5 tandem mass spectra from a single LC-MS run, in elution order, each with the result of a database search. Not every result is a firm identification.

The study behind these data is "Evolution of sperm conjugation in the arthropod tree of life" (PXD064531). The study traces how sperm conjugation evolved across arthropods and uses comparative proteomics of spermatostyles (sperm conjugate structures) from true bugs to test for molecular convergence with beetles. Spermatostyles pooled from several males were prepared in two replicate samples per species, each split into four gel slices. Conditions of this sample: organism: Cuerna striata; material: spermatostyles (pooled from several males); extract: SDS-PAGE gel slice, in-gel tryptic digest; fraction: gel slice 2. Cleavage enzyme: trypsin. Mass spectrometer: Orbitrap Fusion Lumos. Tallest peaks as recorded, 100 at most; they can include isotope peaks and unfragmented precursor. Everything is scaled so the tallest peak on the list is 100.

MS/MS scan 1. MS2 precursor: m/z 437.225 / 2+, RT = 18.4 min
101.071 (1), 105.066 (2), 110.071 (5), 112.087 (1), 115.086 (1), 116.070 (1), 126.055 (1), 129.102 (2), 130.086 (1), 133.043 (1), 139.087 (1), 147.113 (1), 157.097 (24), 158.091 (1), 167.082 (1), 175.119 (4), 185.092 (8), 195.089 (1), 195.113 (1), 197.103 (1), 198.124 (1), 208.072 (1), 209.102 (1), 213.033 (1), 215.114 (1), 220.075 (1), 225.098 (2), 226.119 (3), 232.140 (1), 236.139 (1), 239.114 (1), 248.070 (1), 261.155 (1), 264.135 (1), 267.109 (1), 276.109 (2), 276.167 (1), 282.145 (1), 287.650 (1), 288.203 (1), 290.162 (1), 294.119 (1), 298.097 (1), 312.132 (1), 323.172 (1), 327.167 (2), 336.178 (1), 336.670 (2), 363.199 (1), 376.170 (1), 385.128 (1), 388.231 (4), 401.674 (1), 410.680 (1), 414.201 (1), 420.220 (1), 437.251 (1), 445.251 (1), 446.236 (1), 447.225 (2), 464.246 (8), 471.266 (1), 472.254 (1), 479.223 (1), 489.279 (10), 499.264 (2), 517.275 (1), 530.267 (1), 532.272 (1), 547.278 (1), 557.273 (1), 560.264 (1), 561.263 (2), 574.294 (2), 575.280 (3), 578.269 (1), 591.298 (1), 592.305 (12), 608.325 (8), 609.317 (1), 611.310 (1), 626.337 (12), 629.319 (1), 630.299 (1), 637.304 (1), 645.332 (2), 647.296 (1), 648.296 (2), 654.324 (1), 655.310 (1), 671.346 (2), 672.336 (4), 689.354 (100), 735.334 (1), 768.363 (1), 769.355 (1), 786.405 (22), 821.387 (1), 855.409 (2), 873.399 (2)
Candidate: no reliable match
Neutral mass: 872.435 Da

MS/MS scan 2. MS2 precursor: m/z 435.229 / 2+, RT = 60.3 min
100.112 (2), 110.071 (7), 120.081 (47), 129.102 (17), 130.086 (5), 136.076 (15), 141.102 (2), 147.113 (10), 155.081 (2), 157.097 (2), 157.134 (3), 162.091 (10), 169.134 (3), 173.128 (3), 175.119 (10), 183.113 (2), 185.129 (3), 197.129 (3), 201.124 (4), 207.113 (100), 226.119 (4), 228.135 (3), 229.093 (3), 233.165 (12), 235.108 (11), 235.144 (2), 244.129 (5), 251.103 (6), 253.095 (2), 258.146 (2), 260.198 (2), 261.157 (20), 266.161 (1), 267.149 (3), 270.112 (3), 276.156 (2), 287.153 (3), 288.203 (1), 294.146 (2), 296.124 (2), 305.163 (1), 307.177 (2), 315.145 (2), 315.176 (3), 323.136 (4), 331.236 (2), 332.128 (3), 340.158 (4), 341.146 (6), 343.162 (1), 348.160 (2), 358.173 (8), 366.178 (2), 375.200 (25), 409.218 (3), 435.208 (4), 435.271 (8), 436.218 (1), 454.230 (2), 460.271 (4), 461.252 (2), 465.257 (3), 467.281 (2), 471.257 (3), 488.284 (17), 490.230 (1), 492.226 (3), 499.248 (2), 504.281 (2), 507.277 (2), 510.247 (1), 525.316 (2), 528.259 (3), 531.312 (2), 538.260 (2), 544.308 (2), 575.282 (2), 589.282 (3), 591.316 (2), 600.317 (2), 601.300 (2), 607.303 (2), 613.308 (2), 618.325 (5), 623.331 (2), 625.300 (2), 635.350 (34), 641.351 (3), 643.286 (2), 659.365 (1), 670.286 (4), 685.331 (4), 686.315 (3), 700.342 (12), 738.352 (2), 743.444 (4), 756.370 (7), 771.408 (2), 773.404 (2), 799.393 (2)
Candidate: SFFLNNK (fairly high, 90%)
Protein match: CCDC113/CCDC96 coiled-coil domain-containing protein (g.19390, A0A1B6FZF4)
Position in protein: 432-438
Neutral mass: 868.443 Da
Fragment matches: a2 at 207.113, F immonium at 120.081, y5 at 635.350, y3 at 375.200, y2 at 261.157, y1-H2O at 129.102, y4 at 488.284, b2 at 235.108, y1 at 147.113, y3-NH3 at 358.173, y1-NH3 at 130.086, y2-NH3 at 244.129, y5-NH3 at 618.325, int. NN at 229.093, int. LN at 228.135, y4-NH3 at 471.257

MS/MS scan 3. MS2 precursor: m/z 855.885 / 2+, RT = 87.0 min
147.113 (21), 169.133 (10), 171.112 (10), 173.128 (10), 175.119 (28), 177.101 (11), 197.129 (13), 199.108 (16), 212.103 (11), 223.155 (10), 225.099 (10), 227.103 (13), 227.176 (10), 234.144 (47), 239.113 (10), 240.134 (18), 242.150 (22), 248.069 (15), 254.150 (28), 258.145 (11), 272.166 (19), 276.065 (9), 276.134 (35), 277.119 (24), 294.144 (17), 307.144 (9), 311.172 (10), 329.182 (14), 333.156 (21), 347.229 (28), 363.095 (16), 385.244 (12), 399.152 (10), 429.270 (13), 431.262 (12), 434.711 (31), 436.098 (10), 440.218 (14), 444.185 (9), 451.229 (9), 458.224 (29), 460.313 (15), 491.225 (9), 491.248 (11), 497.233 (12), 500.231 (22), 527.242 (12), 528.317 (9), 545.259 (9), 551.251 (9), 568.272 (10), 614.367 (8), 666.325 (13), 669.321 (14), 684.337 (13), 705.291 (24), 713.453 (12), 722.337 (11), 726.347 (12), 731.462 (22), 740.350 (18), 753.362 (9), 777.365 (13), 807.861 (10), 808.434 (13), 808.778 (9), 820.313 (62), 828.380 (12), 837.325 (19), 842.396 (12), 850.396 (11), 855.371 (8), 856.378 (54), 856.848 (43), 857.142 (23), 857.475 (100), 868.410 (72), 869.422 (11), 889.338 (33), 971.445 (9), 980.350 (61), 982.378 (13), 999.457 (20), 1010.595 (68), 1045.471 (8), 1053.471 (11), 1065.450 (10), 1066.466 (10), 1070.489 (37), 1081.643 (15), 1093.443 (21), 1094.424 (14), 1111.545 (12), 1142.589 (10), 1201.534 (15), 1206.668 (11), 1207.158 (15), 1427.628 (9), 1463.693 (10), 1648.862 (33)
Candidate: unidentified
Neutral mass: 1709.755 Da

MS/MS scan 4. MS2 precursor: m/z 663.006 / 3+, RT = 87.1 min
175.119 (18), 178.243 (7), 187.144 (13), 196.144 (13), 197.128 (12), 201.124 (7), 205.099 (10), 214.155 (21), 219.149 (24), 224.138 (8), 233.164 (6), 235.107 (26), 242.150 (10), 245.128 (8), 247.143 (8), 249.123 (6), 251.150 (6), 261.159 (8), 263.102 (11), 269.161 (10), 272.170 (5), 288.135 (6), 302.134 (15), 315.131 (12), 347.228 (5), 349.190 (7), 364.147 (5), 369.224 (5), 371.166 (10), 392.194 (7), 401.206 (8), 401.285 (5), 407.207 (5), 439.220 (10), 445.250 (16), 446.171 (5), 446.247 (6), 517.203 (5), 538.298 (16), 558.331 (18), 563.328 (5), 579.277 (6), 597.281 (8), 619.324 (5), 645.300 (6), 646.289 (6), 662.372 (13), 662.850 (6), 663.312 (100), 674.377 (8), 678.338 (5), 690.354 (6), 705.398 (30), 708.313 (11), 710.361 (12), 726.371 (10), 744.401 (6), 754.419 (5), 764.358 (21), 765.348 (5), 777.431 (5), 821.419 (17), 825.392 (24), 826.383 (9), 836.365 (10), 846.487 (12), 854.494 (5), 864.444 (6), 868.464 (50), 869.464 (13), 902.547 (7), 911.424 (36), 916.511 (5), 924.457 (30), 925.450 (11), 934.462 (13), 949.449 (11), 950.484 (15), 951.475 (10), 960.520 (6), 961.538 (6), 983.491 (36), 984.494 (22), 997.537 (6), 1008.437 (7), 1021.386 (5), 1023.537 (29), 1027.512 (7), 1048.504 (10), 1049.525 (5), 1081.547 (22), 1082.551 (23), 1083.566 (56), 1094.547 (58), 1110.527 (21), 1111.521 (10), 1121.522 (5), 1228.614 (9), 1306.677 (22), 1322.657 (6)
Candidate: GFTFLVNNPENDTLHIR (medium, 75%); something else (very low, 25%)
Neutral mass: 1985.996 Da
Fragment matches: y9 at 1094.547, y7 at 868.464, y1 at 175.119, y7 isotope at 869.464, b2 at 205.099, y4-NH3++ at 261.159, b3-H2O at 288.135, y11 at 1322.657, y6 at 754.419

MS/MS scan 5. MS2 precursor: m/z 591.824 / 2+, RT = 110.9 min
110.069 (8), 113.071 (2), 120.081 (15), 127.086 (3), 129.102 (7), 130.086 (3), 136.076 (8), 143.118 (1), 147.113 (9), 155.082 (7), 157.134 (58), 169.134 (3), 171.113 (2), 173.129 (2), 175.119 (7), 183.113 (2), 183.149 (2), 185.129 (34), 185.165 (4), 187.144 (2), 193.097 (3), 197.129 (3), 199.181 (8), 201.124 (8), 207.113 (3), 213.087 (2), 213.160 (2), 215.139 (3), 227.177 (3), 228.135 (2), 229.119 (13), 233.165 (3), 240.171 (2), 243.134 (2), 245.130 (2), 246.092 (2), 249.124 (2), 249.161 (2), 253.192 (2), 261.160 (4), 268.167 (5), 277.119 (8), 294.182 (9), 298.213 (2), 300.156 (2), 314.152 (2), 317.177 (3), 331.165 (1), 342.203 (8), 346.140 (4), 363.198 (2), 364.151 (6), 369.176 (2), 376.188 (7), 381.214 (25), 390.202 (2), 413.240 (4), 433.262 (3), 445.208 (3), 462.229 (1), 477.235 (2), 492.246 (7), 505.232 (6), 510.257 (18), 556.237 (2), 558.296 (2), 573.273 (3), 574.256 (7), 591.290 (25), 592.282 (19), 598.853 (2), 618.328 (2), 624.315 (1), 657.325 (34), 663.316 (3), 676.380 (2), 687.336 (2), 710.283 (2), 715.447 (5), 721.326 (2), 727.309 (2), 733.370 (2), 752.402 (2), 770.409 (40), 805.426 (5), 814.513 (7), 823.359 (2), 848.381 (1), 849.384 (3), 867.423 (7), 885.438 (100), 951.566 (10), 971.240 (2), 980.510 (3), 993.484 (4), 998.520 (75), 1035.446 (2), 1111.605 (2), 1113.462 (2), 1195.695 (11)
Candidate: ALIDLFESFK (high, 99%)
Protein match: Clathrin heavy chain (g.39395, A0A1B6FIJ1)
Position in protein: 707-716
Neutral mass: 1181.633 Da
Fragment matches: y7 at 885.438, y8 at 998.520, a2 at 157.134, y6 at 770.409, b2 at 185.129, y5 at 657.325, y3 at 381.214, y4 at 510.257, F immonium at 120.081, int. ID at 229.119, y2 at 294.182, y1 at 147.113, int. LI-CO at 199.181, int. ID-CO at 201.124, int. LID at 342.203, int. FE at 277.119, y4-H2O at 492.246, int. DLF at 376.188, y7-H2O at 867.423, y1-H2O at 129.102, int. DLFE at 505.232, int. FES at 364.151, int. FES-H2O at 346.140, int. LF at 261.160, b4 at 413.240, y1-NH3 at 130.086, int. LF-CO at 233.165, y8-H2O at 980.510, int. LI at 227.177, b3 at 298.213, int. LFE at 390.202, int. LFES at 477.235, y6-H2O at 752.402, int. FE-CO at 249.124, y9 at 1111.605
Looks chimeric with: GPILPVPFHVQVTVIR (3+, m/z 591.36): b2 at 155.082, y1 at 175.119, b3 at 268.167, y6 at 715.447, y7 at 814.513, y10 at 1195.695